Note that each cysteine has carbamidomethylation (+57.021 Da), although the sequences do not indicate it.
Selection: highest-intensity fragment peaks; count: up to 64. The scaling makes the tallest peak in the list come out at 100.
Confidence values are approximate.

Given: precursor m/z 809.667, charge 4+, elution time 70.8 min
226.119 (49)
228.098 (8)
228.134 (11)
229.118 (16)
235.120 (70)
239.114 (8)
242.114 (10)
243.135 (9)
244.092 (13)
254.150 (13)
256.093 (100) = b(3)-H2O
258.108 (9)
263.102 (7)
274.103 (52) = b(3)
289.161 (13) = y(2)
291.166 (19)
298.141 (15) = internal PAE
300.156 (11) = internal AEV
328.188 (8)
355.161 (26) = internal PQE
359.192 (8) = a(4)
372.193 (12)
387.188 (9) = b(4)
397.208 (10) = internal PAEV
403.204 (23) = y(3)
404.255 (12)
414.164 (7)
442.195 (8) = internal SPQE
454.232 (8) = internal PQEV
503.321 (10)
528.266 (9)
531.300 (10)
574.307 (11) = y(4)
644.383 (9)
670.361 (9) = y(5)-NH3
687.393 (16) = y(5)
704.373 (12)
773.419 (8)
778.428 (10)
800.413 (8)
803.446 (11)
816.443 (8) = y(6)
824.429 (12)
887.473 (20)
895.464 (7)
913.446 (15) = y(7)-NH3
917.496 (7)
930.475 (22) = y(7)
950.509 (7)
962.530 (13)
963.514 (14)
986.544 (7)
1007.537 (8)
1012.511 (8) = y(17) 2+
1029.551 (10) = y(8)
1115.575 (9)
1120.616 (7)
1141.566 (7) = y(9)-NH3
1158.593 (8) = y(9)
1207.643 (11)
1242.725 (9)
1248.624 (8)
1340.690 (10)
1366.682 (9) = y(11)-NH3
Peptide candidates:
  DSAISATPAEVLGHVFGLSPQEVNELK[Carbamyl]NNR	40%
  another sequence or form	60%
Observed mass: 3234.639 Da

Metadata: Proteolytic enzyme: trypsin. For these spectra the fragmentation method was HCD.